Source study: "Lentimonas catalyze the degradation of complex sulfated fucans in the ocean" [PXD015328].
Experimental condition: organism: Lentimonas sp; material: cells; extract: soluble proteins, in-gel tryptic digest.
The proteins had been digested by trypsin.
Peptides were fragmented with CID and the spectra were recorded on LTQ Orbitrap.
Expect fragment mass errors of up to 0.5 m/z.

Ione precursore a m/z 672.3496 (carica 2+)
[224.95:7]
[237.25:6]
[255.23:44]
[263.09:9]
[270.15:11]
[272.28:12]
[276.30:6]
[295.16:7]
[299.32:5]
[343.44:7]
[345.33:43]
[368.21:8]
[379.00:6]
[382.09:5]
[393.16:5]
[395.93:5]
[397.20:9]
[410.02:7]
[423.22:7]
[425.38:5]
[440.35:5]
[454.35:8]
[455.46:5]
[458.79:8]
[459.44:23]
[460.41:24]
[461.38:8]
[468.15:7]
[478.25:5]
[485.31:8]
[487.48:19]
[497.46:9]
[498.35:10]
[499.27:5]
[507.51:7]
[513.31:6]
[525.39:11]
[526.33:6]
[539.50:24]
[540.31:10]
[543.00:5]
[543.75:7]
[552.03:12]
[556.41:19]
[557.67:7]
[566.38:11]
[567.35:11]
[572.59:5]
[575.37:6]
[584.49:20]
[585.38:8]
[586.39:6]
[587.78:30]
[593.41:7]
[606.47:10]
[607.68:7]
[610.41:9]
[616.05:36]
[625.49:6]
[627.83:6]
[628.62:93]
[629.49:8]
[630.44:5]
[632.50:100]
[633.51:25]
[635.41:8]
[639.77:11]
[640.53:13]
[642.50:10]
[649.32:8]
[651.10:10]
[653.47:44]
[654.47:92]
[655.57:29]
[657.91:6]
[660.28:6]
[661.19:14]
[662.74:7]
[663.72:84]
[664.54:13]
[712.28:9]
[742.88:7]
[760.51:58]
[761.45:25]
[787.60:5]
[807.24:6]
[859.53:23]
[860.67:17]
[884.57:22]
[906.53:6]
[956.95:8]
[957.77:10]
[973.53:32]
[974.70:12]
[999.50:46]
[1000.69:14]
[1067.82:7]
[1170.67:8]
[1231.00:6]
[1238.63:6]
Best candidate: LGAENVKGDDVAR
How sure: confident, 99%
Close rivals: none in contention
Mods: none; Molecular formula: C55H94N18O21; Share of listed intensity explained: 44%; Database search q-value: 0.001; Neutral mass: 1342.685 Da
Assignments:
343.44: a4
345.33: y3
460.41: y4
461.38: y4 iso1
485.31: b5
487.48: y9^2+
552.03: y10^2+
566.38: b6-H2O
567.35: b6-NH3
575.37: y5
584.49: b6
585.38: b6 iso1
587.78: y11^2+
616.05: y12^2+
632.50: y6
633.51: y6 iso1
663.72: prec-H2O^2+
760.51: y7
761.45: y7 iso1
859.53: y8
884.57: b9
973.53: y9
974.70: y9 iso1
999.50: b10
1000.69: b10 iso1